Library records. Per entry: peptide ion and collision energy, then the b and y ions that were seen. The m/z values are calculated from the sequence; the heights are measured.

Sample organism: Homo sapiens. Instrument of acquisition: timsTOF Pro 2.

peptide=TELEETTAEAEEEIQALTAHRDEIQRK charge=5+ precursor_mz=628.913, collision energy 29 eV
541.297/62 (y8 2+), 544.357/90 (y4), 602.267/38 (b5), 627.339/98 (y10 2+), 683.881/100 (y11 2+), 703.314/64 (b6), 719.400/58 (y12 2+), 783.429/86 (y13 2+)
788.426/93 (y6), 804.362/97 (b7), 839.971/82 (y14 2+), 875.399/70 (b8), 1004.442/62 (b9), 1069.053/99 (y18 2+)

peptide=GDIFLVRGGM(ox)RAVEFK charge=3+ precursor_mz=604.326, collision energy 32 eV
286.140/34 (b3), 294.181/91 (y2), 433.208/54 (b4), 546.292/19 (b5), 593.329/22 (y5), 609.824/49 (b11 2+), 633.343/34 (y11 2+), 645.361/63 (b6)
689.885/79 (y12 2+), 694.877/51 (b13 2+), 759.398/100 (b14 2+), 763.419/53 (y13 2+), 801.462/24 (b7), 819.961/42 (y14 2+), 832.932/78 (b15 2+), 858.483/26 (b8)

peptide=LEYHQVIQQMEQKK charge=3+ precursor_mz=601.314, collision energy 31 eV
243.134/32 (b2), 275.208/32 (y2), 336.161/40 (b5 2+), 385.695/62 (b6 2+), 403.266/19 (y3), 442.237/14 (b7 2+), 460.237/29 (y7 2+), 506.267/33 (b8 2+)
516.779/48 (y8 2+), 532.309/16 (y4), 543.256/33 (b4), 566.313/21 (y9 2+), 570.296/35 (b9 2+), 663.349/81 (y5), 671.315/20 (b5), 698.872/51 (y11 2+)
700.337/25 (b11 2+), 770.383/100 (b6), 780.404/36 (y12 2+), 791.408/30 (y6), 844.925/28 (y13 2+), 883.467/40 (b7), 919.467/61 (y7), 1011.526/24 (b8)
1032.551/22 (y8), 1131.619/32 (y9), 1139.584/7 (b9), 1259.678/7 (y10)

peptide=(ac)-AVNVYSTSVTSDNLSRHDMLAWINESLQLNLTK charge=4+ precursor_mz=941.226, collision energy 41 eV
213.123/51 (b2), 248.160/28 (y2), 327.166/100 (b3), 426.235/76 (b4), 458.777/35 (y8 2+), 475.287/19 (y4), 580.320/45 (y10 2+), 588.372/25 (y5)
589.298/18 (b5), 636.862/38 (y11 2+), 676.330/35 (b6), 716.430/10 (y6), 729.901/50 (y12 2+), 777.378/33 (b7), 829.514/35 (y7), 916.546/46 (y8)
937.456/53 (b17 2+), 944.995/52 (y16 2+), 963.478/29 (b9), 1013.525/30 (y17 2+), 1045.589/19 (y9), 1117.031/32 (b20 2+), 1152.550/26 (b21 2+), 1159.632/36 (y10)
1191.634/20 (y20 2+), 1245.589/36 (b22 2+), 1302.132/32 (b23 2+), 1359.153/36 (b24 2+), 1423.674/33 (b25 2+), 1467.190/30 (b26 2+), 1587.762/29 (b28 2+)